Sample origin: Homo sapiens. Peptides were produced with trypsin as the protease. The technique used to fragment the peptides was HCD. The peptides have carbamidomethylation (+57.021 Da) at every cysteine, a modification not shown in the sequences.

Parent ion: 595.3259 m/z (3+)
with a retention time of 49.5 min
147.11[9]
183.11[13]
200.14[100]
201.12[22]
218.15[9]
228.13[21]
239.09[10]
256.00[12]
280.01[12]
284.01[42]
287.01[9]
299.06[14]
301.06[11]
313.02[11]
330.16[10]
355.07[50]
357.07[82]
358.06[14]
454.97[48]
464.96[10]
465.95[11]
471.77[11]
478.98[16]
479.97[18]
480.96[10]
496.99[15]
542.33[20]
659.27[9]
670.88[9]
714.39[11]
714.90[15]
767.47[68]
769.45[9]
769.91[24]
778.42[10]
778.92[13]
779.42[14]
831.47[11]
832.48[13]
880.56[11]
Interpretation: NIQ(deam)SMSELIPKPLNAK
Est. probability: 80%
Other contenders: NIQSMSELIPKPLNAK via the M+1 peak - 20%
Protein: SLIT and NTRK-like protein 4 (SLITRK4, Q8IW52); Organism: Homo sapiens; Measured neutral mass: 1782.956 Da
Fragment assignments under the best match: 147.11 -> y1; 218.15 -> y2; 542.33 -> y5; 767.47 -> y7; 880.56 -> y8; 670.88 -> y12++; 714.39 -> y13++; 778.92 -> y14++; 228.13 -> b2; 201.12 -> y2-NH3; 769.91 -> y14-H2O++; 200.14 -> a2; 330.16 -> int IQ(deam)S; 714.90 -> y13++ isotope; 779.42 -> y14++ isotope